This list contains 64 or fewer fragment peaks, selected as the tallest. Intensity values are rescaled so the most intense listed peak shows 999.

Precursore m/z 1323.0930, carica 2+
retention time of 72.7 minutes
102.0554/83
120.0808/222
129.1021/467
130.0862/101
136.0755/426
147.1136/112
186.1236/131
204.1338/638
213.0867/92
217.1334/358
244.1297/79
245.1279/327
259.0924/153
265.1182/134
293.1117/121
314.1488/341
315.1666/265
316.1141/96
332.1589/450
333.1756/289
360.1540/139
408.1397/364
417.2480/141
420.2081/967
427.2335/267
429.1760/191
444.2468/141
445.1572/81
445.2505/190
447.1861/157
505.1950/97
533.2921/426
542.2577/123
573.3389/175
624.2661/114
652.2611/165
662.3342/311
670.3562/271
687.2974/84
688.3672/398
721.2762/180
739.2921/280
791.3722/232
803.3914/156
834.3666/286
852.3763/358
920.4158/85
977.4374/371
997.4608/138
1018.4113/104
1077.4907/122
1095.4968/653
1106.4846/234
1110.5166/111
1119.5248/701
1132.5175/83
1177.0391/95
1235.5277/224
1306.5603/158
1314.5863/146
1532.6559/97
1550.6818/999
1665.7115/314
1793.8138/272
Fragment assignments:
| m/z | ion |
|---|---|
| 147.11 | y_1 +K |
| 204.13 | y_2 +G |
| 333.18 | y_3 +E |
| 420.21 | y_4 +S |
| 533.29 | y_5 +L |
| 662.33 | y_6 +E |
| 791.37 | y_7 +E |
| 920.42 | y_8 +E |
| 977.44 | y_9 +G |
| 1106.48 | y_10 +E |
| 1235.53 | y_11 +E |
| 1306.56 | y_12 +A |
| 1550.68 | y_14 +PF |
| 1665.71 | y_15 +D |
| 1793.81 | y_16 +K |
| 997.46 | y_18(2+) +SI |
| 1119.52 | y_20(2+) +PF |
| 1177.04 | y_21(2+) +D |
| 293.11 | b_2 +YE |
| 408.14 | b_3 +D |
| 505.20 | b_4 +P |
| 652.26 | b_5 +F |
| 739.29 | b_6 +S |
| 852.38 | b_7 +I |
| 1095.50 | b_9 +KD |
| 129.10 | y_1-H2O |
| 130.09 | y_1-NH3 |
| 186.12 | y_2-H2O |
| 315.17 | y_3-H2O |
| 1110.52 | y_20-H2O(2+) |
| 721.28 | b_6-H2O |
| 834.37 | b_7-H2O |
| 1077.49 | b_9-H2O |
| 265.12 | a_2 |
| 624.27 | a_5 |
| 1314.59 | precursor-NH3(2+) |
| 213.09 | internal-DP |
| 217.13 | internal-PF-CO |
| 244.13 | internal-KD |
| 245.13 | internal-PF |
| 259.09 | internal-EE |
| 314.15 | internal-PFS-H2O |
| 316.11 | internal-EEG |
| 332.16 | internal-PFS |
| 360.15 | internal-DPF |
| 444.25 | internal-SIKD |
| 445.16 | internal-EEGE |
| 447.19 | internal-DPFS |
| 573.34 | internal-PFSIK |
| 688.37 | internal-PFSIKD |
| 102.06 | Imm-E |
| 120.08 | Imm-F |
| 136.08 | Imm-Y |
Suggested sequence: YEDPFSIKDPFAEEGEEELSEGK
How sure: confident
Intensity explained: 89%
Bond coverage: 20 of 22
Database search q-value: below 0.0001
Source protein: Epidermal growth factor receptor pathway substrate clone 15, isoform A (Eps-15, Q9W111)
Organism: Drosophila melanogaster
Precursor neutral mass: 2644.171 Da
Stretches of unproven order: Y1-E2, P10-F11

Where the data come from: The sample originates from Drosophila melanogaster. The digest was prepared with trypsin. Fragmentation was carried out by HCD, with Q Exactive as the instrument.